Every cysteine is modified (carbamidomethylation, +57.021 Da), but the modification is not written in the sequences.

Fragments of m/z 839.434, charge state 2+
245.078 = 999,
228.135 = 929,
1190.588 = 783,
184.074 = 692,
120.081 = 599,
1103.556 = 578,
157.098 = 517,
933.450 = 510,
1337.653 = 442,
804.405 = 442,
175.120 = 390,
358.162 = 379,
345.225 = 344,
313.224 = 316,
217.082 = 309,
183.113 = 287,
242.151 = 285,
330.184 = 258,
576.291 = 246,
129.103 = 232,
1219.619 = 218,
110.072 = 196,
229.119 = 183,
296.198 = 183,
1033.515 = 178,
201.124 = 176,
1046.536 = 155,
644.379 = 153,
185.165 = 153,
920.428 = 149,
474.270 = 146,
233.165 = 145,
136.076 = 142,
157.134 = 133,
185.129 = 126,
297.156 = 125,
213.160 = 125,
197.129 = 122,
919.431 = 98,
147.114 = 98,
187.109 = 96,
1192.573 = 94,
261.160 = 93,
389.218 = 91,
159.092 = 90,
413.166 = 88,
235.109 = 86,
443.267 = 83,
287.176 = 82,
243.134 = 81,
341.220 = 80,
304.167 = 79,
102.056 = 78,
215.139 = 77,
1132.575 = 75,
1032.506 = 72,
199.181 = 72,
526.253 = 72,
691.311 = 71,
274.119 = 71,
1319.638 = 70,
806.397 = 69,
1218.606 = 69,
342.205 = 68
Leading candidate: VGALFSGIECGIEGLR, 99%
Modifications: only the fixed ones
Bonds covered: 12 of 15
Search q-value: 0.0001
Protein match: Mitochondrial import inner membrane translocase subunit tim22 (tim22, Q9C1E8)
Stretches of unproven order: V1-G2, G11-I12, G14-L15
Annotation: b3 (228.135); y11 (1190.588); Imm-F (120.081); y10 (1103.556); b2 (157.098); y8 (933.450); y12 (1337.653); y7 (804.405); y1 (175.120); y3 (345.225); a4 (313.224); internal GAL (242.151); a2 (129.103); y9 (1046.536); y6 (644.379); y4 (474.270); internal LF-CO (233.165); internal AL-CO (157.134); internal AL (185.129); internal LF (261.160); internal GALF (389.218); internal FS (235.109); internal IE (243.134); b4 (341.220); Imm-E (102.056); internal IE-CO (215.139); y12-H2O (1319.638)

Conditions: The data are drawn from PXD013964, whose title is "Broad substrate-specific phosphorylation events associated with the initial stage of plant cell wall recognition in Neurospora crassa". Sampled organism(s): Neurospora crassa. Proteolytic enzyme: trypsin. Which instrument? Q Exactive.